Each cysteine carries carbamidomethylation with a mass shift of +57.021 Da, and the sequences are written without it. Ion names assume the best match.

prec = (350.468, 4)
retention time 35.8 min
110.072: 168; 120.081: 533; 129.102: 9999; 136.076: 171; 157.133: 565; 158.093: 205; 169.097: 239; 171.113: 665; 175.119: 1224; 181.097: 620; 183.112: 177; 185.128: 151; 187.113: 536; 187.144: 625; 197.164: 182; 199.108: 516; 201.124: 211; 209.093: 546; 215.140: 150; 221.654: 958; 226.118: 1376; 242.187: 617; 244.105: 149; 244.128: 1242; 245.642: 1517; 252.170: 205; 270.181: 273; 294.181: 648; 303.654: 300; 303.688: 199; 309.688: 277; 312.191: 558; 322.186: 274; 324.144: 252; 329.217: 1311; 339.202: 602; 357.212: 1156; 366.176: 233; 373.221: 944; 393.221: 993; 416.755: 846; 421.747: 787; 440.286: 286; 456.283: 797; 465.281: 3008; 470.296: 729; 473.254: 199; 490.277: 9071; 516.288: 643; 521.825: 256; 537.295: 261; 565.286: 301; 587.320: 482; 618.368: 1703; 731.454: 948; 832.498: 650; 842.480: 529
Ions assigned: 120.081 [imm F], 158.093 [y(1)-NH3], 169.097 [int. PA], 171.113 [int. PT-CO], 175.119 [y(1)], 181.097 [int. PT-H2O], 187.144 [int. TL-CO], 199.108 [int. PT], 201.124 [a(2)], 215.140 [int. TL], 242.187 [int. KI], 244.128 [int. DK], 245.642 [y(4)^2], 294.181 [int. IPT-H2O], 309.688 [y(5)^2], 312.191 [int. IPT], 322.186 [y(2)], 329.217 [a(3)], 339.202 [b(3)-H2O], 357.212 [b(3)], 393.221 [y(3)], 416.755 [y(7)^2], 440.286 [int. KIPT], 465.281 [y(8)^2], 470.296 [b(4)], 473.254 [y(4)-NH3], 490.277 [y(4)], 521.825 [y(9)^2], 618.368 [y(5)], 731.454 [y(6)], 832.498 [y(7)]
Best candidate: LDKIPTLKPAFR
Reliability: very strong
Runners-up: nothing close
Modifications: none; Chemical formula: C66H111N17O16; Theoretical neutral mass: 1397.8395 Da; Bonds covered: 9 of 11; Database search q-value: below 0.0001; Stretches of unproven order: L1-K3

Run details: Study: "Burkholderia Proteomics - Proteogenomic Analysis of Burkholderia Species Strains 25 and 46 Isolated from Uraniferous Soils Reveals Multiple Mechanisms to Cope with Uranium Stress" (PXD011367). Sample source (organism): Burkholderia sp. H5.7(2011). Sample details: strain: SRS-46; genome: SAMN08567954; material: cells; treatment: uranyl nitrate; dose: 1000 µM uranium; time: 1 day; medium: 4 M medium with 0.04% yeast extract. The peptides come from proteins digested with trypsin. Analysis was carried out on Q Exactive.